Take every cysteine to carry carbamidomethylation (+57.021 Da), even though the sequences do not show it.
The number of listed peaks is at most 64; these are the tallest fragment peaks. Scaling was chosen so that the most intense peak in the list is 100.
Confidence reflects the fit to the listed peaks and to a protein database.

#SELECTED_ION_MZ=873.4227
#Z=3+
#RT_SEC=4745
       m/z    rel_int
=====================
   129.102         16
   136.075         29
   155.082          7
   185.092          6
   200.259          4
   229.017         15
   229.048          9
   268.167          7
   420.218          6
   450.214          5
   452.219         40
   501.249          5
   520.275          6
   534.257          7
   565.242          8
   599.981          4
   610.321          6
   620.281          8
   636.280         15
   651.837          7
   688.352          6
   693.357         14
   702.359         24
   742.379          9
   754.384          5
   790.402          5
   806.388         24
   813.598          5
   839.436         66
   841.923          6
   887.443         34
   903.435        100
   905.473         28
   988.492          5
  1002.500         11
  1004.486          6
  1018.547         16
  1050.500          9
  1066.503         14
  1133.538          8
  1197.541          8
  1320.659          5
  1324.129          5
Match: KDLYANTVLSGGTTMYPGIADRM[+15.9949]Q - 99%
Precursor error: -2.0 ppm; Matched intensity: 71%; Bonds covered: 12 of 23; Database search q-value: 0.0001; Neutral mass: 2617.246 Da
Fragment annotation: 136.075 immonium Y, 155.082 PG internal, 268.167 PGI internal, 450.214 y3, 452.219 y8²⁺, 520.275 b4, 565.242 y4, 610.321 b12²⁺, 636.280 y5, 651.837 b13-H2O²⁺, 702.359 b14-H2O²⁺, 742.379 y7-CH4SO, 806.388 b7, 839.436 y8-CH4SO, 903.435 y8, 905.473 b8, 1002.500 y9-CH4SO, 1018.547 b9, 1066.503 y9, 1133.538 y10-CH4SO, 1197.541 y10, 1320.659 b13

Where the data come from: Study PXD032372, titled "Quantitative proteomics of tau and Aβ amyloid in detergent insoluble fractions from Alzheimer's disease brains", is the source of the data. organism=Homo sapiens. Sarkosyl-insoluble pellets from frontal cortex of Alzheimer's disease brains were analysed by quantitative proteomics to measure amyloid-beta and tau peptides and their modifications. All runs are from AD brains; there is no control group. Recorded for this sample: material: frontal cortex; clinical group: Alzheimer's disease. The proteins were cleaved with Lys-N. Setup: Orbitrap Eclipse, HCD.